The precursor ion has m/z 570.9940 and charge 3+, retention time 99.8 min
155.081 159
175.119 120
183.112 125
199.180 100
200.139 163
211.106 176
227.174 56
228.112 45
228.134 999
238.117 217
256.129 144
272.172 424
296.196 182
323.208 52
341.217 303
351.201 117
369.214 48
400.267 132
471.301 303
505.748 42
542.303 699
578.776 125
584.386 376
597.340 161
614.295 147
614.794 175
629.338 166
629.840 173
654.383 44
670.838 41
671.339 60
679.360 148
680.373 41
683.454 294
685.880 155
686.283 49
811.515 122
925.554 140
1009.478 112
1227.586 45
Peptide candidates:
* LNILGQM[Oxidation]NQVIAKPR (near certain, 99%)
Modified residues: oxidation on M7 | Formula: C74H131N23O21S | Cleavages seen: 11 of 14 | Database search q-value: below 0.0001 | Protein: Polyribonucleotide nucleotidyltransferase (pnp, Q9HV59) | Residues: 532-546 | Measured neutral mass: 1709.960 Da | Residues the ladder does not order: L1-N2, G5-M7
Explained peaks:
y1 175.119
internal IL-CO 199.180
a2 200.139
b2-NH3 211.106
internal IL 227.174
b2 228.134
y2 272.172
b3-H2O 323.208
b3 341.217
y3 400.267
y4 471.301
y5 584.386
y11-CH4SO 2+ 597.340
y11 2+ 629.338
y11 2+ isotope 629.840
y6 683.454
y12 2+ 685.880
y7 811.515
y8 925.554
Likely interfering peptide: GPTLIAFSNEHPGAAAR, charge 3, m/z 570.30; its peaks: b2 155.081, b3 256.129, b4 369.214, y6 542.303, y7 679.360, y10 1009.478, y12 1227.586

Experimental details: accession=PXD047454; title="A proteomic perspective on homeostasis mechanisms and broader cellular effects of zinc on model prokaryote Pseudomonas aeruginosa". The biological source of the sample is Pseudomonas aeruginosa PAO1. Experimental condition: material: cells; medium: M9 minimal medium; time: 16 h (mid-log phase). The peptides come from proteins digested with trypsin. The instrument in this experiment was Q Exactive.